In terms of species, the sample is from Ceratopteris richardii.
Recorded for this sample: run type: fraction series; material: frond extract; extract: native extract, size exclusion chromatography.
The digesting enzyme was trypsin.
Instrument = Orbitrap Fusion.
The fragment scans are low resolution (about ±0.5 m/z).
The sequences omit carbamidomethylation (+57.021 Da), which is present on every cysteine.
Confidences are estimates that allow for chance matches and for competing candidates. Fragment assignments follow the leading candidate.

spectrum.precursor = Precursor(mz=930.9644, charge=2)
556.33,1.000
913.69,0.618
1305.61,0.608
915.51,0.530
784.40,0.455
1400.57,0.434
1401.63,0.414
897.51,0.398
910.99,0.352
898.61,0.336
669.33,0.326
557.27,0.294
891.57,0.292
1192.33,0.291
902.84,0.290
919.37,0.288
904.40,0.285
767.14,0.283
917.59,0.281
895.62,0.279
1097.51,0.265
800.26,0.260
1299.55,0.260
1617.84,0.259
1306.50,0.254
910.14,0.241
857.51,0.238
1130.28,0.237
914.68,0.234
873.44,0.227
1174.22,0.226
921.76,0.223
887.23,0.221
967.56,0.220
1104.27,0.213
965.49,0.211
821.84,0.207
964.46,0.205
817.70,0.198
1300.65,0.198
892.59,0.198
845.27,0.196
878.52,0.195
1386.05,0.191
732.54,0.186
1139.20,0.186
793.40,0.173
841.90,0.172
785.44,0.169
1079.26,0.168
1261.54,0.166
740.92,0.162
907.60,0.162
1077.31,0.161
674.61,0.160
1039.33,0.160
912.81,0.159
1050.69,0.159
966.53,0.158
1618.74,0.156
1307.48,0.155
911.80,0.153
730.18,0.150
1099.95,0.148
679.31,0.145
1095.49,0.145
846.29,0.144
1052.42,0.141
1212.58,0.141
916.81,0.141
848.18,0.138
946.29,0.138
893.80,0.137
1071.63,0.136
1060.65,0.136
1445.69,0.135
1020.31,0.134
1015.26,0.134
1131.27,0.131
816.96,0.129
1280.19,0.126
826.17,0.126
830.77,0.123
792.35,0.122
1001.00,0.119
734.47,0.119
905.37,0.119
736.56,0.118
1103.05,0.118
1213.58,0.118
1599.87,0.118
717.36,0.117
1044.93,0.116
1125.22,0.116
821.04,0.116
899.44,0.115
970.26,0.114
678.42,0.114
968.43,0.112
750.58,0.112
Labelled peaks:
* 556.33 = y5
* 557.27 = y5 M+1
* 669.33 = y6
* 784.40 = y7
* 785.44 = y7 M+1
* 897.51 = y8
* 964.46 = b9
* 1097.51 = y10
* 1212.58 = y11
* 1213.58 = y11 M+1
* 1299.55 = y12
* 1300.65 = y12 M+1
* 1305.61 = b12
* 1306.50 = b12 M+1
* 1400.57 = y13
* 1401.63 = y13 M+1
Match: EFAITSDEALDLPSQPK, 0.99
Precursor mass error: -0.6 ppm; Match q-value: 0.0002; Species: Ceratopteris richardii; Residues the ladder does not order: E1-I4, E8-A9, P13-K17